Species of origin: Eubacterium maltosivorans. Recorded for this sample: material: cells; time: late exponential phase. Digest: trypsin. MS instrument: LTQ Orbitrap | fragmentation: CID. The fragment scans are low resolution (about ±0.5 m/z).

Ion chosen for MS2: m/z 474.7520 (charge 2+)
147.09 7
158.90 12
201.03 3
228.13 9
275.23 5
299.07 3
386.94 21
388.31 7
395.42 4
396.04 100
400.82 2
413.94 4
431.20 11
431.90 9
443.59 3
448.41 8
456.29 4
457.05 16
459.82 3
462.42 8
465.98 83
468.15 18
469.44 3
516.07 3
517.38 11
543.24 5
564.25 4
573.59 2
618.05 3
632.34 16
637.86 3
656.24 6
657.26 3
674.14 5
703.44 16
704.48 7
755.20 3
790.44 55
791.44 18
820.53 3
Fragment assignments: 147.09 y_1, 275.23 y_2, 388.31 y_3, 517.38 y_4, 632.34 y_5, 703.44 y_6, 790.44 y_7, 396.04 y_7(2+), 431.20 y_8(2+), 158.90 b_2, 386.94 y_7-H2O(2+), 228.13 b_3-H2O, 299.07 b_4-H2O, 543.24 b_6-H2O, 656.24 b_7-H2O, 465.98 parent-H2O(2+), 657.26 b_7-H2O M+1, 704.48 y_6 M+1, 791.44 y_7 M+1
Rank 1: SASADEIKK 99%
Modified residues: none
Formula: C39H69N11O16
Calculated mass: 947.4924 Da
Precursor error: -3.1 ppm
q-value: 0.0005
From protein: Chaperone protein DnaJ (dnaJ, A0A4P9CCK5)
Neutral mass: 947.489 Da
Order not shown by the fragments: none